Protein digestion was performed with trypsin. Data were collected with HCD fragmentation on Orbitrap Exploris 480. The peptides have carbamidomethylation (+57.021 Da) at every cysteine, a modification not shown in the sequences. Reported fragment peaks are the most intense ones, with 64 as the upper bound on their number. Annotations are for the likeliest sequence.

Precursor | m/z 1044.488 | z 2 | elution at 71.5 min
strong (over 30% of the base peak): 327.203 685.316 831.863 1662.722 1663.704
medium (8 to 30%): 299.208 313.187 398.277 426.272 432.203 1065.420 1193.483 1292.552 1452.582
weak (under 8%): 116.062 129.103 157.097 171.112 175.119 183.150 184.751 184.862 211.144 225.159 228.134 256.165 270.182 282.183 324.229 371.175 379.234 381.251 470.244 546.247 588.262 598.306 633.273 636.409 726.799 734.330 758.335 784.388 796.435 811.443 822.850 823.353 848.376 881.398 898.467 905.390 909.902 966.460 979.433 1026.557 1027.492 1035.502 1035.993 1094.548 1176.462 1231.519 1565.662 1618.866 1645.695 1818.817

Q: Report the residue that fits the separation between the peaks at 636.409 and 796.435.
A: The difference is 160.026, which corresponds to cysteine (C) with carbamidomethylation, residue mass 160.031.

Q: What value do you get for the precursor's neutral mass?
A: It is 2086.961 Da, since (m/z − 1.00728) × 2 gives that value.

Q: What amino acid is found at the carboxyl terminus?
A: Arginine [R].

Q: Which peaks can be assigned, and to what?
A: a(2) (129.103), b(2) (157.097), internal GI (171.112), y(1) (175.119), internal PI-CO (183.150), internal PI (211.144), internal VQ (228.134), b(3) (270.182), a(4) (299.208), b(4) (327.203), internal PIC (371.175), a(5) (398.277), b(5) (426.272), y(3) (432.203), internal VPIC (470.244), y(4) (546.247), internal PICVQ (598.306), y(5) (633.273), b(7) (636.409), y(12)++ (726.799), y(6) (734.330), internal PICVQC (758.335), b(8) (796.435), y(14)-H2O++ (822.850), y(14)-NH3++ (823.353), y(14)++ (831.863), y(7) (848.376), y(15)++ (881.398), y(8) (905.390), y(16)++ (909.902), y(17)++ (966.460), parent-H2O++ (1035.502), parent-NH3++ (1035.993), y(9) (1065.420), y(10)-NH3 (1176.462), y(10) (1193.483), y(11) (1292.552), y(12) (1452.582), y(13) (1565.662), y(14)-NH3 (1645.695), y(14) (1662.722), y(16) (1818.817)

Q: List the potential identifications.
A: VGIGVPICVQCGNTSNPCR (90%)

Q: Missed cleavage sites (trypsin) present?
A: No site was missed.

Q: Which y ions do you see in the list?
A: y1, y3, y4, y5, y6, y7, y8, y9, y10, y11, y12, y13, y14, y15, y16 and y17.